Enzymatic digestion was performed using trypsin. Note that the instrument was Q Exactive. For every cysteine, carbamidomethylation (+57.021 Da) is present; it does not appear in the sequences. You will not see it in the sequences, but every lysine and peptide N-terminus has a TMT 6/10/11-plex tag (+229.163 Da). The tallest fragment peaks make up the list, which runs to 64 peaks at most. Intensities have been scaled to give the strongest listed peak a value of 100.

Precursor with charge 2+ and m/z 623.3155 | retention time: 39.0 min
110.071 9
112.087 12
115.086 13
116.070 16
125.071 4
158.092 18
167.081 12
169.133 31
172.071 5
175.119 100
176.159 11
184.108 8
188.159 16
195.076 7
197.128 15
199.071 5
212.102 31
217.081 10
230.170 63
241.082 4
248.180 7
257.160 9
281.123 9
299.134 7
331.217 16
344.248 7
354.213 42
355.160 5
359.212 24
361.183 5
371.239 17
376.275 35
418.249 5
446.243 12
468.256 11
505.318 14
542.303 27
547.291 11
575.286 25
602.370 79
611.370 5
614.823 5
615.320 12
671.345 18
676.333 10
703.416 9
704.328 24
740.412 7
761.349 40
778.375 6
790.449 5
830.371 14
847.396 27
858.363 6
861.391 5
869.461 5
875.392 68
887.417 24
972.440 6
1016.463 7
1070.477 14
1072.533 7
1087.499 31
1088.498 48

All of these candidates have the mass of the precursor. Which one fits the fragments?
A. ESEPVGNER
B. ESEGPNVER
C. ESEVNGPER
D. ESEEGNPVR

(D)
The matched b and y ions number 6 for A, 6 for B, 6 for C and 12 for D.

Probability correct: 99%
Peak identities: 112.087 (R-NH3 immonium); 158.092 (y1-NH3); 169.133 (internal PV-CO); 172.071 (internal GN); 175.119 (y1); 184.108 (internal NP-CO); 197.128 (internal PV); 199.071 (internal SE-H2O); 212.102 (internal NP); 217.081 (internal SE); 230.170 (cleaved tag); 257.160 (y2-NH3); 331.217 (a1); 354.213 (y3-NH3); 359.212 (b1); 371.239 (y3); 418.249 (a2); 446.243 (b2); 468.256 (y4-NH3); 542.303 (y5); 547.291 (a3); 575.286 (b3); 671.345 (y6); 676.333 (a4); 704.328 (b4); 761.349 (b5); 847.396 (a6); 858.363 (b6-NH3); 875.392 (b6); 887.417 (y8); 972.440 (b7)